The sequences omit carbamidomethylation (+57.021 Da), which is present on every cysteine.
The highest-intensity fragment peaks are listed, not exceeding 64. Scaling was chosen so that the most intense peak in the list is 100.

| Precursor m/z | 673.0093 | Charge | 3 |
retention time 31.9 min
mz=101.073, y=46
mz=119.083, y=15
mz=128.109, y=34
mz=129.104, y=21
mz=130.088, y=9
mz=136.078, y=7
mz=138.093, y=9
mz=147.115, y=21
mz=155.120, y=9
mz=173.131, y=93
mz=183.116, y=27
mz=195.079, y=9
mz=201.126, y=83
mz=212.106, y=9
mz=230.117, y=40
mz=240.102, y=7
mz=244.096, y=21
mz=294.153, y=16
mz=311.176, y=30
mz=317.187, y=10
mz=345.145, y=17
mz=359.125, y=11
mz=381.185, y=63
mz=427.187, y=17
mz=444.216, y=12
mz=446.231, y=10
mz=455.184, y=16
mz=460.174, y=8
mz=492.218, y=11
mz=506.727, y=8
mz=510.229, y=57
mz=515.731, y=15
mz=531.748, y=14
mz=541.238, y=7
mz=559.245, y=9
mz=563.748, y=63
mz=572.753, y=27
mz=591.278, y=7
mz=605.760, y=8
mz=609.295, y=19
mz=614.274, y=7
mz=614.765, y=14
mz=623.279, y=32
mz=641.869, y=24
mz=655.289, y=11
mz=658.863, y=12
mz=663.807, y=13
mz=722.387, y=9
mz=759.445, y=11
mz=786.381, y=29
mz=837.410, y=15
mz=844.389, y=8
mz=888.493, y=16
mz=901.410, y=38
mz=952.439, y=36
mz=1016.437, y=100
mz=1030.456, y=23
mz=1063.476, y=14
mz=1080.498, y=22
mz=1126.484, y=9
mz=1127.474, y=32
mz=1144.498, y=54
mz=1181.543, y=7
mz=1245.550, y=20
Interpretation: QDREVTDADVEENIKQK
ID confidence: probable
Error: +14.9 ppm
Share of listed intensity explained: 14%
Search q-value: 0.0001
Source protein: Trigger factor (tig, A0A4R9CHU2)
Observed mass: 2016.006 Da
Residues whose order the peaks leave open: Q1-D2, R3-D7, A8-D9, E12-K15
Interpreted peaks:
a1 101.073
y1-H2O 129.104
y1-NH3 130.088
y2 2+ 138.093
y1 147.115
b2 244.096
b9-H2O 2+ 506.727
b9 2+ 515.731
y6 759.445
b7 844.389
y7 888.493
b9 1030.456

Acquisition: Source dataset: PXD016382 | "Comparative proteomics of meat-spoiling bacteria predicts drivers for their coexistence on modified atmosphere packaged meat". Sample details: material: bacterial cells; medium: meat simulation medium; time: exponential growth phase. The enzyme used for digestion was trypsin. Instrument: Q Exactive HF-X, HCD.